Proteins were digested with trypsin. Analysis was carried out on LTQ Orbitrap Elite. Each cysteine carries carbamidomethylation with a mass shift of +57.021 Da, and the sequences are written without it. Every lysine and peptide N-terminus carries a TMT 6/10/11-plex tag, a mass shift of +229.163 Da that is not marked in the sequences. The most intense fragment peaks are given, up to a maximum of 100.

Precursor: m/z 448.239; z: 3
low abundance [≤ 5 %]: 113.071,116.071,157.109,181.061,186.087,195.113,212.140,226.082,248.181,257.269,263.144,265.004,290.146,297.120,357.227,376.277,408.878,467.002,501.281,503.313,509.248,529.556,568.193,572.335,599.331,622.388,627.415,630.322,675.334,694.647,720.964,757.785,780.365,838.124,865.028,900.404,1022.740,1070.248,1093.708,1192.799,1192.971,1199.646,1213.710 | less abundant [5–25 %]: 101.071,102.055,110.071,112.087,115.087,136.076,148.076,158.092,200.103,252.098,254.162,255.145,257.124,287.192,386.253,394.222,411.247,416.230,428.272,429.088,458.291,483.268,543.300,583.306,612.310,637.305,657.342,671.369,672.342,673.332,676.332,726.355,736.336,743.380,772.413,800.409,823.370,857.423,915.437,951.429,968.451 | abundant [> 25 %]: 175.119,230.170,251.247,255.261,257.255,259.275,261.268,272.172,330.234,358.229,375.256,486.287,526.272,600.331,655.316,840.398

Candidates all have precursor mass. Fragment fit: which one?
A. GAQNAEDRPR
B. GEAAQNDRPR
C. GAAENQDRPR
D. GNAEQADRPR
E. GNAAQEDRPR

Answer: A
Ion matches (b and y): 14 for A, 9 for B, 10 for C, 7 for D and 9 for E.

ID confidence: 99%
Identified fragments:
101.07  imm Q
102.06  imm E
112.09  imm R-NH3
157.11  y1-H2O
158.09  y1-NH3
175.12  y1
186.09  internal-NA
200.10  internal-AQ
230.17  whole tag
254.16  y2-H2O
255.15  y2-NH3
272.17  y2
287.19  b1
330.23  a2
358.23  b2
411.25  y3-NH3
428.27  y3
458.29  a3
486.29  b3
526.27  y4-NH3
543.30  y4
572.34  a4
583.31  b4-NH3
600.33  b4
655.32  y5-NH3
671.37  b5
672.34  y5
726.36  y6-NH3
743.38  y6
772.41  a6
800.41  b6
840.40  y7-NH3
857.42  y7
915.44  b7
968.45  y8-NH3